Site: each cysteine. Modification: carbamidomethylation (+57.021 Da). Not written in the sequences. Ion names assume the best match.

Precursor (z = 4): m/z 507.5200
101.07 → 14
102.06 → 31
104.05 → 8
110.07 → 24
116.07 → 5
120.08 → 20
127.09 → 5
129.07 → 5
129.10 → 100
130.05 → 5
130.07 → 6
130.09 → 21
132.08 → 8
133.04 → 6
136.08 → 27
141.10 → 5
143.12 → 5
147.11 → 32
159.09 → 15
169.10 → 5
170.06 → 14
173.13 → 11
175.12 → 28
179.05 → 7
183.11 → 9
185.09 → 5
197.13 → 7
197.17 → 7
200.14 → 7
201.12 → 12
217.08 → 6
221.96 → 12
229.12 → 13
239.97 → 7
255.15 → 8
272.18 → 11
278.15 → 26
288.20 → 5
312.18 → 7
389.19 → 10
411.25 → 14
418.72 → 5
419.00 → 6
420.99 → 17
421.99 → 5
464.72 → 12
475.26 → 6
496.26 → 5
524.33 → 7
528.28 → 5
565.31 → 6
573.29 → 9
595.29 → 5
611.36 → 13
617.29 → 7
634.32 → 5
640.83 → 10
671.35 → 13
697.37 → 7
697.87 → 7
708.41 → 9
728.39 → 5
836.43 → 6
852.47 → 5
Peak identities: 101.07 is Imm-Q, 102.06 is Imm-E, 104.05 is Imm-M, 110.07 is Imm-H, 129.10 is y1-H2O, 130.09 is y1-NH3, 147.11 is y1, 278.15 is y2, 389.19 is y3-H2O, 573.29 is b5, 617.29 is y5-NH3, 634.32 is y5, 640.83 is b11++, 671.35 is y11++, 697.37 is b12++, 697.87 is b12++ isotope
Potential peptides:
* KLDSELTARHELQVEMK, 0.90
Mods: none | Molecular formula: C86H147N25O29S | Bond coverage: 6 of 16 | Protein: Protein diaphanous homolog 1 (DIAPH1, O60610) | Protein positions: 487-503 | Order not fixed by the main ion series: K1-E5, T7-E11, Q13-E15

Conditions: The specimen is from Homo sapiens. Recorded for this sample: material: peripheral blood mononuclear cells; treatment: untreated control; extract: cytoplasmic proteins; method: LC-MS/MS, Q Exactive. The digestion used trypsin. The method of fragmentation was HCD.